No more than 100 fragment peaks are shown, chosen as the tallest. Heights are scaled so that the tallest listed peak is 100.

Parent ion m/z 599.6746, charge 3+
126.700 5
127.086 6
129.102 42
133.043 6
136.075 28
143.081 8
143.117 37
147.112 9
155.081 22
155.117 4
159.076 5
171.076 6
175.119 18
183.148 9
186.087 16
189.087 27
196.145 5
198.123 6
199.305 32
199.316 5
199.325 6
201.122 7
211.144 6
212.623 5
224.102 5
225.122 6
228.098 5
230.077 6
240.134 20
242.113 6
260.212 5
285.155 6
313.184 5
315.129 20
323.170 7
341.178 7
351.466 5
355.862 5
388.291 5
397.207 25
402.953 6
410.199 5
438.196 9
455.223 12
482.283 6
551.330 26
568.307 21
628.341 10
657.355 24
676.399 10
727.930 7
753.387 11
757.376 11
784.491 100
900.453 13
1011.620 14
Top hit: STGSIPGSVNIPLADLKK
Confidence in the match: 90%
Formula: C79H137N21O26 | Explained intensity: 42% | Cleavages seen: 6 of 17 | Species: Schistosoma mansoni
Peak identities:
129.102  y1-H2O
147.112  y1
171.076  b2-H2O
189.087  b2
224.102  internal-PGS-H2O
228.098  b3-H2O
242.113  internal-PGS
315.129  b4-H2O
341.178  internal-PGSV
388.291  y3
397.207  internal-PLAD
455.223  internal-PGSVN
568.307  internal-PGSVNI
676.399  y13^2
784.491  y7
1011.620  y9

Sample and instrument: The sample originates from Schistosoma mansoni. Sample conditions: material: esophageal fragment of adult worm; time: adult, 45 days after mouse infection. Protein digestion was performed with trypsin. These spectra were measured on Q Exactive HF.